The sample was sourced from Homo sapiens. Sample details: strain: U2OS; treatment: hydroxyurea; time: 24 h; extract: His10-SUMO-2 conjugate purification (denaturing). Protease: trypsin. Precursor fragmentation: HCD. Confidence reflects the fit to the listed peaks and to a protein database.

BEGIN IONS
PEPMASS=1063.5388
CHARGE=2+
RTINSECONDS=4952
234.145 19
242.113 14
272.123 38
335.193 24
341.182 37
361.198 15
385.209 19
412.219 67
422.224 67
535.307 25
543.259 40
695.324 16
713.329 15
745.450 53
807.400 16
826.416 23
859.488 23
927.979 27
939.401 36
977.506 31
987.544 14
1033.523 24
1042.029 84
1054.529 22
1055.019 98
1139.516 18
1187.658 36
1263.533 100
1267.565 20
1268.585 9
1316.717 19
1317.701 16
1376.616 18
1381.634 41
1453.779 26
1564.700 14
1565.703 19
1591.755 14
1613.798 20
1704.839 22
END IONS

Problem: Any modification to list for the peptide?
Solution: Yes, as follows: carbamylation on the N-terminus and carbamidomethylation on C5.

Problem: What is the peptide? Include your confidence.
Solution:
1. (carb)-EVLQC(cam)HESLQNPLLSTSK (prob. 90%)

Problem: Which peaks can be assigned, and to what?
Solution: y2 at 234.145, b2 at 272.123, y3 at 335.193, b3 at 385.209, y4 at 422.224, y5 at 535.307, y7 at 745.450, y14++ at 807.400, y8 at 859.488, y16++ at 927.979, b7 at 939.401, y17++ at 977.506, y9 at 987.544, prec-H2O++ at 1054.529, prec-NH3++ at 1055.019, b9 at 1139.516, y11 at 1187.658, b10 at 1267.565, y12 at 1316.717, b11 at 1381.634, y13 at 1453.779, b13 at 1591.755, y14 at 1613.798, b14 at 1704.839

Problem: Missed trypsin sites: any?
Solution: No.

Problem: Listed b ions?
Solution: b2, b3, b7, b9, b10, b11, b13 and b14.

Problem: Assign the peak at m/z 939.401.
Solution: The peak at m/z 939.401 belongs to b7, i.e. the first 7 residues (EVLQCHE), charge 1+.